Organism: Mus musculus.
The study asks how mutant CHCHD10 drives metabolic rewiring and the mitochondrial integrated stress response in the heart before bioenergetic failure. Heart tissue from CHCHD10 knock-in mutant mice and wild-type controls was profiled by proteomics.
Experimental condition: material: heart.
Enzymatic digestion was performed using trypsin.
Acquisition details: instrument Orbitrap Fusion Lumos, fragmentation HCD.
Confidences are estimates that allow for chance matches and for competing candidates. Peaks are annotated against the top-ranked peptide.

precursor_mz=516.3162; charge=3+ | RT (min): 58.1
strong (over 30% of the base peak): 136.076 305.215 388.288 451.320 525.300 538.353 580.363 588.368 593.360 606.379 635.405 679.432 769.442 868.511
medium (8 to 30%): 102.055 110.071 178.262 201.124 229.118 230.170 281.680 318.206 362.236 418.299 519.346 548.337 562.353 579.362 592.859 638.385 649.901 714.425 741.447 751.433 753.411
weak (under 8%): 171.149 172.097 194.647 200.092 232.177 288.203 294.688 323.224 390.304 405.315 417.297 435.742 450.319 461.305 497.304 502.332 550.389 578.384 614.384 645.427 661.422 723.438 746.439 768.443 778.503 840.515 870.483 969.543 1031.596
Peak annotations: {"immonium E": 102.06, "immonium Y": 136.08, "internal VE-CO": 201.12, "internal VE": 229.12, "y2-H2O^2": 281.68, "intact tag": 305.22, "a1": 390.30, "b1": 418.30, "y1": 451.32, "b2": 519.35, "y2-H2O": 562.35, "a3": 578.38, "y2": 580.36, "b3-H2O": 588.37, "b3": 606.38, "y3-H2O": 661.42, "y3": 679.43, "a4": 741.45, "b4-H2O": 751.43, "b4": 769.44, "y4": 778.50, "a5": 840.52, "b5": 868.51}
Possible peptides: {"[+304.2071]-ITSYVVEK[+304.2071]": "99%"}
Modifications: a TMTpro tag on the N-terminus and a TMTpro tag on K8
Calculated mass: 1545.9263 Da
Error: +0.3 ppm
Matched intensity: 60%
Bond coverage: 7 of 7
From protein: Titin (Ttn, A2ASS6)
Residues: 23177-23184